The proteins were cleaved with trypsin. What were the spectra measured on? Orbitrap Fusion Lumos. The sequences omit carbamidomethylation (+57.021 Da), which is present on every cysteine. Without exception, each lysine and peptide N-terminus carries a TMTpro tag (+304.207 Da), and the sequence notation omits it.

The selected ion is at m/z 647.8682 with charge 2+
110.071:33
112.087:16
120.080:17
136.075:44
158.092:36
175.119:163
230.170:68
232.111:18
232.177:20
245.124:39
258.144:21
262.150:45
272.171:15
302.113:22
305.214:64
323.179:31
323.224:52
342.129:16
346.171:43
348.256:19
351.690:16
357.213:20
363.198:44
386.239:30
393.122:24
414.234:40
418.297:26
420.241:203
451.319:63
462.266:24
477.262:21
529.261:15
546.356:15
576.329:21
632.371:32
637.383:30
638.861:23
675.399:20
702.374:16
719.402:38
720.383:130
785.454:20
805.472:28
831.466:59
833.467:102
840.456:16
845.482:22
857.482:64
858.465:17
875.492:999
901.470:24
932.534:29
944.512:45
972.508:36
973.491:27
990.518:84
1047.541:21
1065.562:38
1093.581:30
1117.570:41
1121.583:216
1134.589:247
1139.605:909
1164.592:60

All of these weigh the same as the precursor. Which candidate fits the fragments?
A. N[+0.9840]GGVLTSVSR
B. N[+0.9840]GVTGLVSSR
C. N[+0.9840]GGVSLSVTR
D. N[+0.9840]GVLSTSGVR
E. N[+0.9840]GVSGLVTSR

Answer: E
b and y ions matched in the spectrum: 5 for A, 7 for B, 7 for C, 6 for D and 13 for E.

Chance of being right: 0.99
Labelled peaks:
Imm-R-NH3 112.087
y1-NH3 158.092
y1 175.119
y2-NH3 245.124
int(SGL) 258.144
y2 262.150
cleaved tag 305.214
y3-NH3 346.171
y7-NH3^2 351.690
int(VSGL) 357.213
y3 363.198
b1 420.241
y4 462.266
b2 477.262
b3 576.329
y6 632.371
precursor-H2O^2 638.861
b5-H2O 702.374
y7 719.402
b5 720.383
a6 805.472
b6 833.467
y9-H2O 857.482
y9-NH3 858.465
y9 875.492
b7 932.534